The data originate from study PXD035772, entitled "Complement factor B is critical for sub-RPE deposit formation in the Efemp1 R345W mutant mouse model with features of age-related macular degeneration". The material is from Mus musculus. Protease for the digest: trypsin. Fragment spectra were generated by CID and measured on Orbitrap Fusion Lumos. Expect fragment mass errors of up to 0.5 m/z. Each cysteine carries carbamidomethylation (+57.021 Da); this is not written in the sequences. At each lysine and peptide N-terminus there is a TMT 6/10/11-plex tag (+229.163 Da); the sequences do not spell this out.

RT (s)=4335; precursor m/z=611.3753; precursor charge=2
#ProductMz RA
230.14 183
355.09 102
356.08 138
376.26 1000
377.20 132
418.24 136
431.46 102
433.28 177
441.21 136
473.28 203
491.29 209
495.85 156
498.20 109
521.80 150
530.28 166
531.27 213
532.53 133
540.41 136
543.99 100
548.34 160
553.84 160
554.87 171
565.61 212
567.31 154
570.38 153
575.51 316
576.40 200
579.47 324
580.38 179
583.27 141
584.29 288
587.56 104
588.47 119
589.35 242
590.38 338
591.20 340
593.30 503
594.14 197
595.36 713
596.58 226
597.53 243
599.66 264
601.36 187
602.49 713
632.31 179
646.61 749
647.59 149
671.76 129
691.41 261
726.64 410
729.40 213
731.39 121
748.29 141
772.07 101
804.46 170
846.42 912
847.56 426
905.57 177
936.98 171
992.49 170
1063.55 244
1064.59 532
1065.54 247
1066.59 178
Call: STLTVDK
Probability correct: 99%
Alternatives: none close
Modified residues: only the fixed ones; Cleavages seen: 6 of 6; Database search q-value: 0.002; Neutral mass: 1220.736 Da; Residues whose order the peaks leave open: none
Peaks accounted for: y1 = 376.26 | y1 isotope = 377.20 | b2 = 418.24 | y2-H2O = 473.28 | y2 = 491.29 | b3 = 531.27 | y3 = 590.38 | prec-H2O 2+ = 602.49 | b4 = 632.31 | y4 = 691.41 | b5 = 731.39 | y5 = 804.46 | b6 = 846.42 | b6 isotope = 847.56 | y6 = 905.57